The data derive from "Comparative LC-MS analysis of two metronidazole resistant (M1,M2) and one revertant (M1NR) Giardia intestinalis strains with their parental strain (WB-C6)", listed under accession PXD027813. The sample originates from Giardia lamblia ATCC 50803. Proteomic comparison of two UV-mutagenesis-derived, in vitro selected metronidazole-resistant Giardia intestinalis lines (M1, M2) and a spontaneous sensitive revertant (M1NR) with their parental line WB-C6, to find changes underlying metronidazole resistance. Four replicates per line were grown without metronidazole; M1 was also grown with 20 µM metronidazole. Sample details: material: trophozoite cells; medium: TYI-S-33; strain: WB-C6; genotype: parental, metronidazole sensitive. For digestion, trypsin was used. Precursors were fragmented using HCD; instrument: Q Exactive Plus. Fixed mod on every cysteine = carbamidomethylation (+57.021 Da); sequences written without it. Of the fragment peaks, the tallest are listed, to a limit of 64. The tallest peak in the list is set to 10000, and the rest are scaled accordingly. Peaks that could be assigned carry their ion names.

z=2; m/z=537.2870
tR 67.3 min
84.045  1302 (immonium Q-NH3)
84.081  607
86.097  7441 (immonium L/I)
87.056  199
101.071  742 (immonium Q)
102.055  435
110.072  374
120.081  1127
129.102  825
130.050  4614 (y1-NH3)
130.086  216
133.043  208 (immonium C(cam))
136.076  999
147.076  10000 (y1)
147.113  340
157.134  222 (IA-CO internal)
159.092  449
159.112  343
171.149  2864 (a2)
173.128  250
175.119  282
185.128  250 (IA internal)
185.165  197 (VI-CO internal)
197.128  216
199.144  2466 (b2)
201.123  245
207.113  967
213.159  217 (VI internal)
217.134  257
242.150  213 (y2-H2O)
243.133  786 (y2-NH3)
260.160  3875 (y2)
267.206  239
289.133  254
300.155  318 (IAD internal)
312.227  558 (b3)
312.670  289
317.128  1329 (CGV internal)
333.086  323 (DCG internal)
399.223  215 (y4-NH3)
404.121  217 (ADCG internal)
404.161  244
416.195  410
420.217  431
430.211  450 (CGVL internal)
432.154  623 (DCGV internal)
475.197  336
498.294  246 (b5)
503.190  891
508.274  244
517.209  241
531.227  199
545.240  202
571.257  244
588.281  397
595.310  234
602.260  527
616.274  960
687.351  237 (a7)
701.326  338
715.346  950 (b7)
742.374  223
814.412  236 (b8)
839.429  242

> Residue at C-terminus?
Glutamine, written Q.

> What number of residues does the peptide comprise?
Residues: 10.

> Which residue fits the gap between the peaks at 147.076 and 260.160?
The peaks are 113.084 apart, matching leucine or isoleucine (L/I) with residue mass 113.084.

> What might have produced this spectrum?
VVIADCGVLQ
Confidence: secure, 99%

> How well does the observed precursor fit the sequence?
Theoretical m/z = 537.2866, thus error = +0.7 ppm.

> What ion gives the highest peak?
Peak m/z 147.076 -> y1: the last residue (Q), charge 1+.

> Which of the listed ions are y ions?
y1 and y2.

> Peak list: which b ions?
b2, b3, b5, b7 and b8.